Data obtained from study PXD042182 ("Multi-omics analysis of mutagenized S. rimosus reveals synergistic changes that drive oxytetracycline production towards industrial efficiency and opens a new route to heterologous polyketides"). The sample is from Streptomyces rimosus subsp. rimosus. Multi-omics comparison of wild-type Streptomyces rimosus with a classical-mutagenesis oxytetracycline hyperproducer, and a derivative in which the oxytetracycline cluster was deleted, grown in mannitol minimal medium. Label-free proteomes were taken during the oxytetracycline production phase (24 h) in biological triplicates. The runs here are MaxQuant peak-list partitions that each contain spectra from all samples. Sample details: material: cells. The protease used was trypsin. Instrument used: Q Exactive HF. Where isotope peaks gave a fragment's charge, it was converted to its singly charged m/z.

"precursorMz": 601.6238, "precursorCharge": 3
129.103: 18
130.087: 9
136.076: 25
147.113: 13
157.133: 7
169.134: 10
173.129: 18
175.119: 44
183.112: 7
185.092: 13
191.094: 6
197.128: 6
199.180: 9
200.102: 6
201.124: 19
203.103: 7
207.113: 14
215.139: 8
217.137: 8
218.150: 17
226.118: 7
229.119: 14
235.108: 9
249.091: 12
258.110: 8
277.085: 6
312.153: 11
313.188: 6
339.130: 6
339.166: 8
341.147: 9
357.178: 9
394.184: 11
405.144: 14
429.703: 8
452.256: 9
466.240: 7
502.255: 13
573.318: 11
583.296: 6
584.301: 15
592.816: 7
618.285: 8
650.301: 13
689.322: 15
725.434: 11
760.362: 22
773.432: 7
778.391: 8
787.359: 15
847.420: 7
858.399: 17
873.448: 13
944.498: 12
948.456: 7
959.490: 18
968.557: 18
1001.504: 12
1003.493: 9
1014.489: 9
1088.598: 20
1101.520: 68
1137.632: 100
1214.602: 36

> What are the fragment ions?
147.113 -> y1, 218.150 -> y2, 650.301 -> y6, 787.359 -> y7, 394.184 -> y7++, 858.399 -> y8, 429.703 -> y8++, 1014.489 -> y10, 1101.520 -> y11, 1214.602 -> y12, 277.085 -> b2, 405.144 -> b3, 129.103 -> y1-H2O, 130.087 -> y1-NH3, 201.124 -> y2-NH3, 341.147 -> b3-CH4SO, 249.091 -> a2, 313.188 -> QAI internal

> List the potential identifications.
M(+15.99)EQAIISGVAHDTSEAK (0.99)